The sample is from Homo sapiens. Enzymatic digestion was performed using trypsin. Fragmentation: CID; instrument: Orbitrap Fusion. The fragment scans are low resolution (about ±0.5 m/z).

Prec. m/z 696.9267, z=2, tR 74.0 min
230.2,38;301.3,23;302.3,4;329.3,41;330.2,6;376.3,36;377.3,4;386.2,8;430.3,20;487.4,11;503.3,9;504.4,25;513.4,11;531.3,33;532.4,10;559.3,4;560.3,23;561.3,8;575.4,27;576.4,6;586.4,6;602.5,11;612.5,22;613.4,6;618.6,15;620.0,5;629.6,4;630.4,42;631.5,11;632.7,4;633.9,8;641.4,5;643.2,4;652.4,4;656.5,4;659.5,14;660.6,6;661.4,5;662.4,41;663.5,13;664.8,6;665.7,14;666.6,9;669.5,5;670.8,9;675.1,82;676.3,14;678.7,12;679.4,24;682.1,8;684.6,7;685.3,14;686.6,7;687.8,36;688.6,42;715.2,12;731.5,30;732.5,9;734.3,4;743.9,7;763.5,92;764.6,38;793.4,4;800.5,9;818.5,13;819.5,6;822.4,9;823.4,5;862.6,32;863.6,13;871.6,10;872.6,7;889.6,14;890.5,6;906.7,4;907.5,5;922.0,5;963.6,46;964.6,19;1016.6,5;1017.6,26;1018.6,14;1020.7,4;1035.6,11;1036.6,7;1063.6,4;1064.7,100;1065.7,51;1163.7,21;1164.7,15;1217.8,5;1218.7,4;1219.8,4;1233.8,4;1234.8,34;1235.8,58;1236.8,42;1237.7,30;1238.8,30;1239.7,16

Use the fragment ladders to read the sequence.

The precursor ion at m/z 696.9267 carries charge 2+, so its neutral mass is 1391.839 Da.

Beginning at water plus a proton (19.018), read the y ions from the C-terminus:
y1 376.3: +357.3 = K(+229.16)
y2 504.4: +128.1 = Q
y3 575.4: +71.0 = A
y4 662.4: +87.0 = S
y5 763.5: +101.1 = T
y6 862.6: +99.1 = V
y7 963.6: +101.0 = T
y8 1064.7: +101.1 = T
The gap from the last y ion to the whole peptide (MH+) is 328.1, which corresponds to V with the terminal +229.16

b ions read from the N-terminal end; the starting point is a proton (1.007):
b1 329.3: +328.3 = V with the terminal +229.16
b2 430.3: +101.0 = T
b3 531.3: +101.0 = T
b4 630.4: +99.1 = V
b5 731.5: +101.1 = T
b6 818.5: +87.0 = S
b7 889.6: +71.1 = A
b8 1017.6: +128.0 = Q
Remainder from the last b ion to MH+ minus water: 357.2 = K(+229.16)

The peptide that matches is [+229.1629]-VTTVTSAQK[+229.1629], with a calculated mass of 1391.839 Da.

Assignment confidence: confident, 99%
Fragment assignments:
| m/z | ion |
|---|---|
| 376.3 | y1 |
| 504.4 | y2 |
| 575.4 | y3 |
| 662.4 | y4 |
| 763.5 | y5 |
| 862.6 | y6 |
| 963.6 | y7 |
| 1064.7 | y8 |
| 329.3 | b1 |
| 430.3 | b2 |
| 531.3 | b3 |
| 630.4 | b4 |
| 731.5 | b5 |
| 818.5 | b6 |
| 889.6 | b7 |
| 1017.6 | b8 |
| 487.4 | y2-17 |
| 513.4 | b3-18 |
| 612.5 | b4-18 |
| 800.5 | b6-18 |
| 871.6 | b7-18 |
| 301.3 | a1 |
| 503.3 | a3 |
| 602.5 | a4 |
| 687.8 | parent-18^2 |
| 377.3 | y1+i |
| 532.4 | b3+i |
| 576.4 | y3+i |
| 613.4 | b4-18+i |
| 631.5 | b4+i |
| 663.5 | y4+i |
| 732.5 | b5+i |
| 764.6 | y5+i |
| 819.5 | b6+i |
| 863.6 | y6+i |
| 890.5 | b7+i |
| 964.6 | y7+i |
| 1018.6 | b8+i |
| 1065.7 | y8+i |